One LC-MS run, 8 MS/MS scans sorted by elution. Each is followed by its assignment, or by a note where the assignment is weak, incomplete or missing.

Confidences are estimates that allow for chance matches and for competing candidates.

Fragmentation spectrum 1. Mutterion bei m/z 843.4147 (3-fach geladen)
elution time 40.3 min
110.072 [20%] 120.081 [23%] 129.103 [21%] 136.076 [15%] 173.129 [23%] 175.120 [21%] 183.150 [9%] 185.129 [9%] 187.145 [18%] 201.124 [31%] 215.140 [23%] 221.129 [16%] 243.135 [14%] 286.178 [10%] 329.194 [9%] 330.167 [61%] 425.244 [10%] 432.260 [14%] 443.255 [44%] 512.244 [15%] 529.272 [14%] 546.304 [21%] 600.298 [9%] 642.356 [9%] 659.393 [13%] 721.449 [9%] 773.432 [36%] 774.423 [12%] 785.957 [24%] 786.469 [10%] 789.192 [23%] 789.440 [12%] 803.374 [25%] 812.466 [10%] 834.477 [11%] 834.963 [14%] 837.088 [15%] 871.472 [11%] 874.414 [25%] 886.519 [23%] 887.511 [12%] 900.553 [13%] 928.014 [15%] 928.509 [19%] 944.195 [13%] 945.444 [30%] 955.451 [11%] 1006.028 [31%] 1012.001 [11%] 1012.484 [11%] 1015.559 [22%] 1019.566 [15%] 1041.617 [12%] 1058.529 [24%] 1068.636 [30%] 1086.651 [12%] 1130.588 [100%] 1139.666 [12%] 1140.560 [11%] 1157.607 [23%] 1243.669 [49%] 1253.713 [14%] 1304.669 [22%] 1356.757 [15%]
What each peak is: -
Interpretation: not identified

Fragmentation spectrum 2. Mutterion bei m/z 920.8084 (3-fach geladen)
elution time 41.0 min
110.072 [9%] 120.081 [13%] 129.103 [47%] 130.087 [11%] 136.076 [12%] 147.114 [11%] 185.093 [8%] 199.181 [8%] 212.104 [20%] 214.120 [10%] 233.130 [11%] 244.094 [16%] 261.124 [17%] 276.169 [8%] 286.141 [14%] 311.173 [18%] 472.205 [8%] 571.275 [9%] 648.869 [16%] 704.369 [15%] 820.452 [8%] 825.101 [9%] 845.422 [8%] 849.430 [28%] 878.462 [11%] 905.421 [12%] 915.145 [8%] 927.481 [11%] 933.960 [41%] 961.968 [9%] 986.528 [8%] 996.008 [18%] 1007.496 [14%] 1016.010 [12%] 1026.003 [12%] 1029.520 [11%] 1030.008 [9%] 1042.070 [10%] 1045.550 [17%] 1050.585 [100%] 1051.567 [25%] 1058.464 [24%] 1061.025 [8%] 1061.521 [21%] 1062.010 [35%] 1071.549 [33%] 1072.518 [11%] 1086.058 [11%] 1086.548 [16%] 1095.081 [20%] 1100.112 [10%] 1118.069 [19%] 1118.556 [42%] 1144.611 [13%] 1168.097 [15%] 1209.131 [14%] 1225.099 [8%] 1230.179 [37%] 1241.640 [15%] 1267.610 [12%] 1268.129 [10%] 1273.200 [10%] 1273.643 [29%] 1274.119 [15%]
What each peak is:
147.114: y1 +K
704.369: y14(2+)
927.481: y18(2+)
996.008: y19(2+) +H
1045.550: y20(2+) +V
1095.081: y21(2+) +V
1144.611: y22(2+) +V
1209.131: y23(2+) +E
244.094: b3 +DAG
472.205: b5 +VE
571.275: b6 +V
129.103: y1-18
130.087: y1-17
1061.025: b21-17(2+)
214.120: int. GVG
286.141: int. GVE
110.072: Imm-H
120.081: Imm-F
136.076: Imm-Y
1061.521: b21-17(2+) isotope
Interpretation: DAGVEVVVHAFLDGRDTAPTSGVGYVK isolated at M+1, strong, 90%
PTMs: none; Cleavages seen: 9 of 26; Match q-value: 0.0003; From protein: 2,3-bisphosphoglycerate-independent phosphoglycerate mutase (gpmI, Q72BL6); Taxon: Nitratidesulfovibrio vulgaris; Order taken from the database: D1-G3, A10-D13, G14-V26

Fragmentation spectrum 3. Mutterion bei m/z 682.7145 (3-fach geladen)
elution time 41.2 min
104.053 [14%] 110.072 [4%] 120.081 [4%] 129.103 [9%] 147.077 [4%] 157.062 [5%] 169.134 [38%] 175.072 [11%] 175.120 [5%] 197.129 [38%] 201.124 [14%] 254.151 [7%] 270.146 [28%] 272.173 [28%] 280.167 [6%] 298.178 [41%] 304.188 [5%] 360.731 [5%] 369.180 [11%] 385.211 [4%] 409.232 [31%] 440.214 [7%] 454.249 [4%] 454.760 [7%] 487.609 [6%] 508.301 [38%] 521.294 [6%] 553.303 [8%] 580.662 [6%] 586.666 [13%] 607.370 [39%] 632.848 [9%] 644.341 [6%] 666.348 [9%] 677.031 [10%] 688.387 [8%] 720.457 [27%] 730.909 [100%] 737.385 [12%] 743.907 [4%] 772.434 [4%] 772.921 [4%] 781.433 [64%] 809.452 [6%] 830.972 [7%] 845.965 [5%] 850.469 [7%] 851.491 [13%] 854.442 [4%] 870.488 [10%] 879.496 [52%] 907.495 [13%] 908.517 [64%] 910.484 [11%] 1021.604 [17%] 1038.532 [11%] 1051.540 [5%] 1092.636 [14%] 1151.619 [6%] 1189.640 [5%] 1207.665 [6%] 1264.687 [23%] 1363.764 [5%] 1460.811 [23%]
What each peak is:
175.120: y1 +R
272.173: y2 +P
409.232: y3 +H
508.301: y4 +V
607.370: y5 +V
304.188: y5(2+)
720.457: y6 +L
360.731: y6(2+)
851.491: y7 +M
908.517: y8 +G
454.760: y8(2+)
1021.604: y9 +L
1092.636: y10 +A
1207.665: y11 +D
1264.687: y12 +G
632.848: y12(2+)
1363.764: y13 +V
1460.811: y14 +P
730.909: y14(2+)
830.972: y16(2+) +VT
879.496: y17(2+) +P
586.666: y17(3+)
175.072: b2 +SS
385.211: b4 +LP
772.434: y15-18(2+)
772.921: y15-17(2+)
870.488: y17-18(2+)
157.062: b2-18
270.146: b3-18
147.077: a2
169.134: int. PV-28
197.129: int. PV
201.124: int. SL
254.151: int. PVG
280.167: int. SLP-18
298.178: int. SLP
369.180: int. PVGD
440.214: int. PVGDA
553.303: int. PVGDAL
104.053: Imm-M
110.072: Imm-H
Interpretation: SSLPVTPVGDALGMLVVHPR isolated at M+1, very strong, 99%
PTMs: none; Cleavages seen: 17 of 19; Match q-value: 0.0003; From protein: histidine kinase (DVU_0755, Q72E24); Taxon: Nitratidesulfovibrio vulgaris; Order taken from the database: V5-T6

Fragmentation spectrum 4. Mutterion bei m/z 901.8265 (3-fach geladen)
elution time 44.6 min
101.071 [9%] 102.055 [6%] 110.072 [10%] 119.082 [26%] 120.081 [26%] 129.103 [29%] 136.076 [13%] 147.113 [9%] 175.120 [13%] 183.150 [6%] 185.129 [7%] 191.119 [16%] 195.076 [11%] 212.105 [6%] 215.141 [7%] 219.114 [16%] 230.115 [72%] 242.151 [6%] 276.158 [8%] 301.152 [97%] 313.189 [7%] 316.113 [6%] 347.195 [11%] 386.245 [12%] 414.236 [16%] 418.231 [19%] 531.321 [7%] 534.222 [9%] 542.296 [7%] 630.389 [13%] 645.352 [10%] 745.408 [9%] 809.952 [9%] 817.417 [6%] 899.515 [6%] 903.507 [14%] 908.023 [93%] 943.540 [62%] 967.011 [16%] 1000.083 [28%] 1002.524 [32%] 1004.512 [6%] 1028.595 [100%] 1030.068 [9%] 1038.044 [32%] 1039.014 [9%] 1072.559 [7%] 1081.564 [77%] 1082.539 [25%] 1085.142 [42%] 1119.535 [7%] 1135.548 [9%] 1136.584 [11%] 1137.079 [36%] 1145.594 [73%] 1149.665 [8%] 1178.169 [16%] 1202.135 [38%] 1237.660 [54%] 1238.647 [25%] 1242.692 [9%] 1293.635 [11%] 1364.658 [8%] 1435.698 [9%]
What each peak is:
175.120: y1 +R
645.352: y5
809.952: y14(2+)
908.023: y16(2+) +PV
943.540: y17(2+) +A
1000.083: y18(2+) +L
1028.595: y19(2+) +G
1085.142: y20(2+) +L
1149.665: y21(2+) +E
1178.169: y22(2+) +G
1242.692: y23(2+) +E
219.114: b2 +AF
534.222: b5 +EGE
817.417: b8 +LGL
899.515: y16-17(2+)
191.119: a2
242.151: int. GLA
101.071: Imm-Q
102.055: Imm-E
110.072: Imm-H
120.081: Imm-F
Interpretation: AFEGELGLAPVPLLVLVSHDEQGRR isolated at M+1, strong, 90%
PTMs: none; Cleavages seen: 11 of 24; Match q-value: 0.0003; From protein: Response regulator (DVU_2580, Q728M3); Taxon: Nitratidesulfovibrio vulgaris; Order taken from the database: A1-F2, P10-V11, P12-D20, E21-R24

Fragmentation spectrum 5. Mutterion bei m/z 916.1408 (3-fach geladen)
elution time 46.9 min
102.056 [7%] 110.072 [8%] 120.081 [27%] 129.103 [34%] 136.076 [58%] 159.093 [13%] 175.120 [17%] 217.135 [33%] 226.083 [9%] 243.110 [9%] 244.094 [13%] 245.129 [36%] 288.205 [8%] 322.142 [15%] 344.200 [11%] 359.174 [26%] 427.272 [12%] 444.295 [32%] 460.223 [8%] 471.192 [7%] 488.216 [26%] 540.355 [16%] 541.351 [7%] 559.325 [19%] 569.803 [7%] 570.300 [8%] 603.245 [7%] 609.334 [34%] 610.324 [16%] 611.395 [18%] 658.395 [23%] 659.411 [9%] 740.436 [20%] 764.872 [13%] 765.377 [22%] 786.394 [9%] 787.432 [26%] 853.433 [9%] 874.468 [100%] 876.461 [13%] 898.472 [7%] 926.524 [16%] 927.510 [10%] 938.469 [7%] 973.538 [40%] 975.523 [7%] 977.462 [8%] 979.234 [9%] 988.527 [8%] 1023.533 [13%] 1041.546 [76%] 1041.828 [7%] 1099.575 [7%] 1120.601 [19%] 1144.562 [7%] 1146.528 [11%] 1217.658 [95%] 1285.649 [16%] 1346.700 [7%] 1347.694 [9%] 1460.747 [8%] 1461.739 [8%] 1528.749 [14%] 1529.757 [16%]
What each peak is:
175.120: y1 +R
288.205: y2 +I
444.295: y4 +GV
559.325: y5 +D
658.395: y6 +V
787.432: y7 +E
874.468: y8 +S
973.538: y9 +V
1120.601: y10 +F
1217.658: y11 +P
609.334: y11(2+)
1346.700: y12 +E
1460.747: y13 +N
427.272: b4
540.355: b5 +L
611.395: b6 +A
740.436: b7 +E
926.524: b8 +W
1041.546: b9 +D
569.803: b10(2+) +P
1285.649: b11 +F
1528.749: b13 +NE
764.872: b13(2+)
1023.533: b9-18
217.135: int. PF-28
226.083: int. NE-18
244.094: int. NE
245.129: int. PF
344.200: int. PFV
359.174: int. PFN
488.216: int. PFNE
102.056: Imm-E
120.081: Imm-F
159.093: Imm-W
570.300: b10(2+) isotope
765.377: b13(2+) isotope
1347.694: y12 isotope
1461.739: y13 isotope
1529.757: b13 isotope
Interpretation: KGQILAEWDPFNEPFVSEVDGVIR isolated at M+1, strong, 90%; KGQILAEWDPFN[Deamidated]EPFVSEVDGVIR, very weak, 10%
The extra dalton could be deamidation or an isotope peak.
PTMs: none; Cleavages seen: 19 of 23; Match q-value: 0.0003; From protein: DNA-directed RNA polymerase subunit beta' (rpoC, Q727C6); Taxon: Nitratidesulfovibrio vulgaris; Order taken from the database: K1-I4, G21-V22

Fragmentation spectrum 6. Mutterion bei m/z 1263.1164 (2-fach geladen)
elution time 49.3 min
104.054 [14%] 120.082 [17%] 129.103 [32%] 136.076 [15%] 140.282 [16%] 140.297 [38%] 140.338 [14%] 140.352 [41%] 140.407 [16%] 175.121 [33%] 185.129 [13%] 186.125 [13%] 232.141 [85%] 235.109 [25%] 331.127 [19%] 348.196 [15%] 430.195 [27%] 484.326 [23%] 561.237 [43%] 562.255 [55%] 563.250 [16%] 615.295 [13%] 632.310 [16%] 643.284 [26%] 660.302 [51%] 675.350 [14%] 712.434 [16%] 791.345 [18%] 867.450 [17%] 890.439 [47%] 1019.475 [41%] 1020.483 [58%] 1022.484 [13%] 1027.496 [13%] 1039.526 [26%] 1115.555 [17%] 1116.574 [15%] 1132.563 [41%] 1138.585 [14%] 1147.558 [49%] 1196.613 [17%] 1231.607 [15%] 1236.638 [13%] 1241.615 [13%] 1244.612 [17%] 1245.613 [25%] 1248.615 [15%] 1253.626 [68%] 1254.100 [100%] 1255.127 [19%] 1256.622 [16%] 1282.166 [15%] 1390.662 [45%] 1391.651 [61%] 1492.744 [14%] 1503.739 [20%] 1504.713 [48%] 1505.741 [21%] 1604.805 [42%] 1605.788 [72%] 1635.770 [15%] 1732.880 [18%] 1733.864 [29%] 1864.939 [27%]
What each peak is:
175.121: y1 +R
232.141: y2 +G
562.255: y5 +SQD
675.350: y6 +I
890.439: y8 +SQ
1019.475: y9 +E
1132.563: y10 +I
1390.662: y12 +EE
1503.739: y13 +I
1604.805: y14 +T
1732.880: y15 +K
561.237: b5
660.302: b6 +V
791.345: b7 +M
1020.483: b9 +KT
1391.651: b12 +IEE
1504.713: b13 +I
643.284: b6-17
1115.555: b10-18
1244.612: b11-18
632.310: a6
331.127: int. SEN
430.195: int. VSEN
104.054: Imm-M
1245.613: b11-18 isotope
Interpretation: MVSENVMKTIEEIESQISQDGR isolated at M+2, very strong, 99%
PTMs: none; Cleavages seen: 13 of 21; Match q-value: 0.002; From protein: Conserved hypothetical archaeal protein (MMP1586, Q6LWW8); Taxon: Methanococcus maripaludis; Order taken from the database: M1-N5, S15-Q16, S18-D20

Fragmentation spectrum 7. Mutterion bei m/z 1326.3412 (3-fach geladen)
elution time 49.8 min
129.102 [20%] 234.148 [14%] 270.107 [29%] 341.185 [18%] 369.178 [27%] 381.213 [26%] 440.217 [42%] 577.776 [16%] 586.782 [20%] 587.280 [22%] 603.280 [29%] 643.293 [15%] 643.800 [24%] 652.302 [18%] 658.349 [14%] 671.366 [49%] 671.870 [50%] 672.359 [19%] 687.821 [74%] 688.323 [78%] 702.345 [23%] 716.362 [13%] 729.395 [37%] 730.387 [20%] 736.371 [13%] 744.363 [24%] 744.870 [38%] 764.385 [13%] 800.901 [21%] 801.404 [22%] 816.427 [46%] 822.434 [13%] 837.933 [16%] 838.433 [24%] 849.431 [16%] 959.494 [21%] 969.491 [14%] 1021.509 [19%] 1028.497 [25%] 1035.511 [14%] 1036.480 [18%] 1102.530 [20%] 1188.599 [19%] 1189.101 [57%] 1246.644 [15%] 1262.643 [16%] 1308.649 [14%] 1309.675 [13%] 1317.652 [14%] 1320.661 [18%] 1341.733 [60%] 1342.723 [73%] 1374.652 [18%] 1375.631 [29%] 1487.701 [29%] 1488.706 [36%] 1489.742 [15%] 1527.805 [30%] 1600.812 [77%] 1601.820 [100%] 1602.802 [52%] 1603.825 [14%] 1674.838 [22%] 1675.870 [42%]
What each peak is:
234.148: y2 +SK
381.213: y3 +F
822.434: y8
959.494: y9 +H
1341.733: y13
671.366: y13(2+)
1527.805: y15 +GE
764.385: y15(2+)
1674.838: y16 +F
837.933: y16(2+)
1188.599: y23(2+)
658.349: b6
729.395: b7 +A
816.427: b8 +S
1028.497: b10 +PD
586.782: b12(2+) +GS
652.302: b13(2+) +M
1374.652: b14 +A
687.821: b14(2+)
1487.701: b15 +L
744.363: b15(2+)
1600.812: b16 +L
800.901: b16(2+)
849.431: b17(2+) +P
129.102: y1-18
577.776: b12-18(2+)
643.293: b13-18(2+)
643.800: b13-17(2+)
270.107: int. PDG
369.178: int. PGDV
440.217: int. PGDVA
603.280: int. PGDVAY
587.280: b12(2+) isotope
671.870: y13(2+) isotope
688.323: b14(2+) isotope
744.870: b15(2+) isotope
801.404: b16(2+) isotope
838.433: y16(2+) isotope
1189.101: y23(2+) isotope
1488.706: b15 isotope
1601.820: b16 isotope
Interpretation: RGETTLASPDGSMALLPGDVAYVFGEPTALHDAAALFSK isolated at M+1, strong, 90%
PTMs: none; Cleavages seen: 17 of 38; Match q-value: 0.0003; From protein: Glutathione-regulated potassium-efflux system protein KefB, putative (DVU_2302, Q729P8); Taxon: Nitratidesulfovibrio vulgaris; Order taken from the database: R1-L6, P9-D10, G11-S12, G18-V23, G25-E26, P27-L30, D32-L36, S38-K39

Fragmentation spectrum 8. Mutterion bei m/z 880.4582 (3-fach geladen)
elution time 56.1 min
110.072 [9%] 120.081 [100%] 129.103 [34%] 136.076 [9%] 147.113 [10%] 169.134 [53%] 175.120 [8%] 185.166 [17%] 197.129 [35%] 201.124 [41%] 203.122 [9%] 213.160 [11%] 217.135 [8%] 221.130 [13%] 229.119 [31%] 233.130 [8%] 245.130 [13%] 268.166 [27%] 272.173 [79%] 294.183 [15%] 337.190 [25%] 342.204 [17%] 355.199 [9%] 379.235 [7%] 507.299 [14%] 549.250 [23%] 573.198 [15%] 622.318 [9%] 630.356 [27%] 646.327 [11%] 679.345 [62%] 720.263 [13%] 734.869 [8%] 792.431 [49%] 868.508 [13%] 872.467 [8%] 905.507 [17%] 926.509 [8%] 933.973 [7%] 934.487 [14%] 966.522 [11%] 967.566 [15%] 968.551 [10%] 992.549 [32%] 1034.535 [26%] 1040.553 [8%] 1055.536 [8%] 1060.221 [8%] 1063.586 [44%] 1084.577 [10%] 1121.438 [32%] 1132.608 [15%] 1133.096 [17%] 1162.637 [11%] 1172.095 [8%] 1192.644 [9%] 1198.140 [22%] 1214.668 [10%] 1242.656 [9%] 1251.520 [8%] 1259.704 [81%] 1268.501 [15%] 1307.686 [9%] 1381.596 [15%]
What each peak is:
147.113: y1 +K
294.183: y2 +F
197.129: y3(2+) +V
507.299: y4 +N
622.318: y5 +D
679.345: y6 +G
792.431: y7 +L
905.507: y8 +L
992.549: y9 +S
1063.586: y10 +A
1162.637: y11 +V
1259.704: y12 +P
630.356: y12(2+)
549.250: b5
129.103: y1-18
1242.656: y12-17
203.122: a2
201.124: int. SL
268.166: int. PVA
355.199: int. PVAS
120.081: Imm-F
Interpretation: MVGFNP[Oxidation]DNINFIPVASLLGDNVFK isolated at M+2, moderate, 80%; M[Oxidation]VGFNPDNINFIPVASLLGDNVFK isolated at M+2, very weak, 15%
Localization is not certain.

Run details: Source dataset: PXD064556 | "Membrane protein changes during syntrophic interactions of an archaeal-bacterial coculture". Species in the dataset: Nitratidesulfovibrio vulgaris str. Hildenborough and Methanococcus maripaludis S2. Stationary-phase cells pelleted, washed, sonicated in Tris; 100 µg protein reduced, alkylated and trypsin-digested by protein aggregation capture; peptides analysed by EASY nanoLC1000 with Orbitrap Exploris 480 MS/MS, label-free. Sample details: material: whole cells; medium: CCMA medium, anaerobic, 37 °C; time: stationary phase. The proteins underwent trypsin digestion. Spectra were acquired by HCD fragmentation; the instrument was Orbitrap Exploris 480.